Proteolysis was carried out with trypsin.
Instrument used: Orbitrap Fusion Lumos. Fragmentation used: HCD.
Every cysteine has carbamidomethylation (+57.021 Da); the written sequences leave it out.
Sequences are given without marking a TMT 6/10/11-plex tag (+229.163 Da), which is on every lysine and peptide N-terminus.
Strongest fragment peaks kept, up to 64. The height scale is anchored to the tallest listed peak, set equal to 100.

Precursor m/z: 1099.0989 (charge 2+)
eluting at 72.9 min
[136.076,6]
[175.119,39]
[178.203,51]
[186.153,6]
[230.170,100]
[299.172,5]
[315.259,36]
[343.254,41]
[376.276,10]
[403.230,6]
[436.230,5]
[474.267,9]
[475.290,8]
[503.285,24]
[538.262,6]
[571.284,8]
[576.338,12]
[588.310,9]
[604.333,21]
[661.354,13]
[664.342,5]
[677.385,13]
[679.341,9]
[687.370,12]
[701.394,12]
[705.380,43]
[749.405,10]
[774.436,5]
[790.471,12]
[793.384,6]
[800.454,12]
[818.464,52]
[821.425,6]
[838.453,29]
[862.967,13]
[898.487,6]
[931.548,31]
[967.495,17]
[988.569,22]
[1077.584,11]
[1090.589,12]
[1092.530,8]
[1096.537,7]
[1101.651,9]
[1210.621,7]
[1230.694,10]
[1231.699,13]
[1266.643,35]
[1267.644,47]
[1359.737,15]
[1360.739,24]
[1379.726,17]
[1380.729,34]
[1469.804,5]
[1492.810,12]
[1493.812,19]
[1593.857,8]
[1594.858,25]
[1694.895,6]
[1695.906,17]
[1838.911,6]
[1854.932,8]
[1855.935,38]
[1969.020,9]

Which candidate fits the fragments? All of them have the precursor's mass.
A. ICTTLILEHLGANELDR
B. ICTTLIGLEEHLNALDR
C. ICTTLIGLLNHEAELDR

Option B.

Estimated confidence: almost certain
Fragment matches: y1 175.119, intact tag 230.170, internal LNA 299.172, a1 315.259, b1 343.254, y3 403.230, internal HLNA 436.230, y4 474.267, a2 475.290, b2 503.285, y5-NH3 571.284, a3 576.338, y5 588.310, b3 604.333, a4 677.385, b4-H2O 687.370, y6 701.394, b4 705.380, a5 790.471, b5-H2O 800.454, b5 818.464, y7-NH3 821.425, y7 838.453, b6 931.548, y8 967.495, b7 988.569, prec-NH3 2+ 1090.589, y9 1096.537, b8 1101.651, b9 1230.694, b9 13C 1231.699, y11 1266.643, y11 13C 1267.644, b10 1359.737, b10 13C 1360.739, y12 1379.726, y13 1492.810, y13 13C 1493.812, y14 1593.857, y15 1694.895, y16 1854.932